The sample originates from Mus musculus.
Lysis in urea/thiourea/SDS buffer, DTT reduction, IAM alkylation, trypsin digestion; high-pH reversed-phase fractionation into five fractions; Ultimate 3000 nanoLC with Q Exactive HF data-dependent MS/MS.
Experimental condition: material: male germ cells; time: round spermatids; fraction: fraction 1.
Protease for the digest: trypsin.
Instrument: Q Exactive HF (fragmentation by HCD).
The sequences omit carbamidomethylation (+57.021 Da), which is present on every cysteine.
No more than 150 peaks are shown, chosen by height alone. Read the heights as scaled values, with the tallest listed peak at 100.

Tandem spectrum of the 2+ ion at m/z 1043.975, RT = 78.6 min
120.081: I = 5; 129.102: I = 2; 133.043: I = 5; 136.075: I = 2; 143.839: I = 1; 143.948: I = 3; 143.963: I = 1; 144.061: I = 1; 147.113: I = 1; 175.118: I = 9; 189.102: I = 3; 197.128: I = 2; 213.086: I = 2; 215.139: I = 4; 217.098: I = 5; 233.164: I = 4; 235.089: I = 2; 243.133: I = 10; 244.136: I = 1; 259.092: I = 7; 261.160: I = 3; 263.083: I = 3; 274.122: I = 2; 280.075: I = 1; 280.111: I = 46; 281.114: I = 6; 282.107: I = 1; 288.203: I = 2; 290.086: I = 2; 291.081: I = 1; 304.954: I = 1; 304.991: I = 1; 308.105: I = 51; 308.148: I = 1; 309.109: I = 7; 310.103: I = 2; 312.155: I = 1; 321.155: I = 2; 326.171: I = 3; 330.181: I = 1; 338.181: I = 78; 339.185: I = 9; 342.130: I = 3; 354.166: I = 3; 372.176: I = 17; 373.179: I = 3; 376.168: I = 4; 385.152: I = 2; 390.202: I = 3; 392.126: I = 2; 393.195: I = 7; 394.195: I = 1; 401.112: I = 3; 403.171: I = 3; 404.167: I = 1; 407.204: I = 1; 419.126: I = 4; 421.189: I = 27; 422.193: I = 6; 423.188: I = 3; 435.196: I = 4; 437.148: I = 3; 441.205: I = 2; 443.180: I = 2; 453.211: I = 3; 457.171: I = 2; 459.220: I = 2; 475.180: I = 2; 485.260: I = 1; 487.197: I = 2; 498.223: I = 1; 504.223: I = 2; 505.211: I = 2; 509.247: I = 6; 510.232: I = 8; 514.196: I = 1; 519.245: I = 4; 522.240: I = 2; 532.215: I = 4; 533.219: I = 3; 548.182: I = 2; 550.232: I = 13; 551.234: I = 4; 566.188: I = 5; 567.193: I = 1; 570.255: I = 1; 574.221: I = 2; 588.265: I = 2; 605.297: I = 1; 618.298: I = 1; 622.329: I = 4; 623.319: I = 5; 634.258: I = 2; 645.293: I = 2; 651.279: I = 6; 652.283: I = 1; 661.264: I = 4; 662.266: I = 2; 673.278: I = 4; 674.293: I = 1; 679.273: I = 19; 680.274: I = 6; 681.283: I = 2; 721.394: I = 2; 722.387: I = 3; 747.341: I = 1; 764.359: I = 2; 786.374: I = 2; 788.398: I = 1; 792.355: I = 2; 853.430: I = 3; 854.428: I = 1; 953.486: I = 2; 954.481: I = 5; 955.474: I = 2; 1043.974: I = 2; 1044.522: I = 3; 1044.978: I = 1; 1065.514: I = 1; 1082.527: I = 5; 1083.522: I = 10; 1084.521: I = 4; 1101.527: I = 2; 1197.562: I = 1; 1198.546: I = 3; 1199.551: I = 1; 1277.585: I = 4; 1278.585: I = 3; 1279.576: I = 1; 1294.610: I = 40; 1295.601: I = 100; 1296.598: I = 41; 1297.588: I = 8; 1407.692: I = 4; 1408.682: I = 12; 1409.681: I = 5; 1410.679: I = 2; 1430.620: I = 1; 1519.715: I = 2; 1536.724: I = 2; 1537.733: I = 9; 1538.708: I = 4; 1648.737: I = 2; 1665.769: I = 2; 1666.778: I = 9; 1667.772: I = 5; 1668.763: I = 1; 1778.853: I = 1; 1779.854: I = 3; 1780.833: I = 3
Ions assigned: 1295.601 [y11], 338.181 [y2], 308.105 [b2], 280.111 [a2], 1296.598 [y11 isotope], 421.189 [b3], 679.273 [b5], 372.176 [int IEE], 550.232 [b4], 1408.682 [y12], 1083.522 [y9], 243.133 [int IE], 1666.778 [y14], 175.118 [y1], 1537.733 [y13], 339.185 [y2 isotope], 510.232 [y4], 309.109 [b2 isotope], 259.092 [int EE], 393.195 [a3], 281.114 [a2 isotope], 422.193 [b3 isotope], 680.274 [b5 isotope], 651.279 [a5], 954.481 [y8], 623.319 [y5], 133.043 [a1], 120.081 [Imm-F], 1409.681 [y12 isotope], 1667.772 [y14 isotope], 1084.521 [y9 isotope], 551.234 [b4 isotope], 532.215 [b4-H2O], 519.245 [int FIEE], 233.164 [int FI-CO], 215.139 [int IE-CO], 661.264 [b5-H2O], 1277.585 [y11-H2O], 1779.854 [y15], 1278.585 [y11-H2O isotope], 261.160 [int FI], 373.179 [int IEE isotope], 354.166 [int IEE-H2O], 453.211 [y3], 390.202 [int FIE], 1198.546 [y10], 853.430 [y7], 722.387 [y6], 533.219 [b4-H2O isotope], 342.130 [int PDE], 326.171 [int IPD], 574.221 [int PDETM], 443.180 [int PDET], 213.086 [int PD], 681.283 [b5 2nd isotope], 662.266 [b5-H2O isotope], 321.155 [y2-NH3], 1648.737 [y14-H2O], 792.355 [b6], 136.075 [Imm-Y], 522.240 [a4], 1519.715 [y13-H2O], 1410.679 [y12 2nd isotope], 244.136 [int IE isotope], 394.195 [a3 isotope], 652.283 [a5 isotope], 1199.551 [y10 isotope], 1668.763 [y14 2nd isotope], 854.428 [y7 isotope], 1065.514 [y9-H2O], 485.260 [int IEEI]
Proposed sequence: CFIEEIPDETMVIGN[+0.9840]YR
Est. probability: 0.99
Calculated mass: 2085.9387 Da
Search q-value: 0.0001
Stretches of unproven order: C1-F2